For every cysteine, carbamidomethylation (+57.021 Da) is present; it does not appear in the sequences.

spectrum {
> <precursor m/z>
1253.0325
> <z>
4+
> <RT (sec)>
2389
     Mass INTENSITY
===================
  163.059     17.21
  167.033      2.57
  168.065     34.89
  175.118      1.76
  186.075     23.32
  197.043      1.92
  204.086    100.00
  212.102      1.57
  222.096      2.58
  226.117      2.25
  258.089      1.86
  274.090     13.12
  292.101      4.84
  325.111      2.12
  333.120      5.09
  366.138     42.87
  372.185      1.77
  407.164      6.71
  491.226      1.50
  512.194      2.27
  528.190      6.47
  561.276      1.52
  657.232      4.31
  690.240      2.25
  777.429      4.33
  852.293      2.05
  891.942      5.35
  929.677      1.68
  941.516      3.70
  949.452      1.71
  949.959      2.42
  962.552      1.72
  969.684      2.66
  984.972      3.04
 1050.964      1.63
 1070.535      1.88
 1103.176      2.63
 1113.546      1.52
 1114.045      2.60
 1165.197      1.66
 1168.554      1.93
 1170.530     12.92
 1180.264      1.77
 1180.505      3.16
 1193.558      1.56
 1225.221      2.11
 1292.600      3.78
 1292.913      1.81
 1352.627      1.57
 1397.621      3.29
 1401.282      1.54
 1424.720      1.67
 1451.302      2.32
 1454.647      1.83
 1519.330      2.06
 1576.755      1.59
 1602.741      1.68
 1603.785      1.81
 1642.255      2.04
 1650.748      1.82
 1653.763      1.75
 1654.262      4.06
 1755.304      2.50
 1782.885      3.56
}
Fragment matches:
* 777.429 = y6
* 962.552 = y8
* 1424.720 = y12
* 1782.885 = y15
* 891.942 = y15(2+)
* 949.452 = y16(2+)
* 984.972 = y17(2+)
* 1113.546 = y20(2+)
* 1193.558 = y21(2+)
* 168.065 = HexNAc-2H2O oxonium
* 186.075 = HexNAc-H2O oxonium
* 204.086 = HexNAc oxonium
* 366.138 = HexHexNAc oxonium
* 528.190 = Hex2HexNAc oxonium
* 1170.530 = Y1(3+)
* 1653.763 = Y0(2+)
* 1755.304 = Y1(2+)
* 212.102 = internal PN
* 258.089 = internal PC
* 949.959 = y16(2+) 13C
* 1114.045 = y20(2+) 13C
* 1654.262 = Y0(2+) 13C
Candidate peptides: {"FTADMLQNCSGLADPNFGFEEGKPCFIIK carrying about 1703 Da of N-glycan of unsettled composition": "90%"}
Neutral mass: 5008.101 Da

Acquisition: Proteolytic enzyme: trypsin. Precursor fragmentation: HCD.